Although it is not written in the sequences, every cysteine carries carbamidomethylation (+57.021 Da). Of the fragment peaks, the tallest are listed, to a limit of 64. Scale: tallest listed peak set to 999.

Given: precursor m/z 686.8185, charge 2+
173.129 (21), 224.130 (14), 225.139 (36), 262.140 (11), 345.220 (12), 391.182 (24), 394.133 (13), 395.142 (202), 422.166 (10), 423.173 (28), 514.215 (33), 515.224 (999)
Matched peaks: no assignments
Candidate sequences: none found
Neutral mass: 1371.622 Da

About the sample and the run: Sample: Homo sapiens. Sample details: treatment: bait: biotinylated LINC00955 RNA probe. The proteins had been digested by trypsin. For these measurements the instrument was Q Exactive HF and fragmentation was done by HCD.